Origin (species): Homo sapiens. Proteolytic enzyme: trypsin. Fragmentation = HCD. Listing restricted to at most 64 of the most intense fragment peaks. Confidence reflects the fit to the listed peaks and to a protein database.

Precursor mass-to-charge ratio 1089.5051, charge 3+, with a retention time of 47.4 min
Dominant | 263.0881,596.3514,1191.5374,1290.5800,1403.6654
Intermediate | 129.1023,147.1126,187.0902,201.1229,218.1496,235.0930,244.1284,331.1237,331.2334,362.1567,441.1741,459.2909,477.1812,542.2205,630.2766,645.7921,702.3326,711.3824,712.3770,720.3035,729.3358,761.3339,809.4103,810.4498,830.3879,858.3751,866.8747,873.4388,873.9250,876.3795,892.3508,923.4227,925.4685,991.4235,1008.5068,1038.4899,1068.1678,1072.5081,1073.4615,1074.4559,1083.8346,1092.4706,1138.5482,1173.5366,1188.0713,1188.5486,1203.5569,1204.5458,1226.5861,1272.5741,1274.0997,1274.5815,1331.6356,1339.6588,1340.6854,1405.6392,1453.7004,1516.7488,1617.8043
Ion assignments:
- 1290.5800: y11
- 1403.6654: y12
- 263.0881: b2
- 1191.5374: b11
- 596.3514: y5
- 991.4235: b9
- 1226.5861: y11-CH4SO
- 925.4685: y8
- 235.0930: a2
- 218.1496: y2
- 892.3508: b8
- 129.1023: y1-H2O
- 711.3824: y6
- 1072.5081: y9
- 702.3326: y12 2+
- 1339.6588: y12-CH4SO
- 720.3035: b6
- 645.7921: y11 2+
- 1203.5569: y10
- 1092.4706: b10
- 1074.4559: b10-H2O
- 866.8747: b17-H2O 2+
- 810.4498: y7
- 1083.8346: precursor-NH3 3+
- 1038.4899: y19 2+
- 1274.5815: b12-H2O
- 873.4388: y16 2+
- 459.2909: y4
- 477.1812: b4
- 1138.5482: y21 2+
- 809.4103: y14 2+
- 331.2334: y3
- 1008.5068: y9-CH4SO
- 362.1567: b3
- 147.1126: y1
- 1516.7488: y13
- 331.1237: int TND
- 1173.5366: b11-H2O
- 1331.6356: y25 2+
- 1274.0997: y24 2+
- 761.3339: b14 2+
- 244.1284: int DK
- 1068.1678: precursor-CH4SO 3+
- 1272.5741: y11-H2O
- 1617.8043: y14
- 1188.0713: y22 2+
- 923.4227: b18-H2O 2+
- 201.1229: y2-NH3
Possible sequences:
* MMVDKDGDVTVTNDGATILSMM[Oxidation]DVDHQIAK (90%)
* MMVDKDGDVTVTNDGATILSM[Oxidation]MDVDHQIAK (5%)
Localization is not certain.
Modifications: oxidation on M22
Precursor mass error: -1.2 ppm
Source protein: T-complex protein 1 subunit epsilon (CCT5, P48643)
Location: 60-89
Taxon: Homo sapiens
Neutral mass: 3265.493 Da
Residues whose order the peaks leave open: G7-D8, T12-D14, G15-A16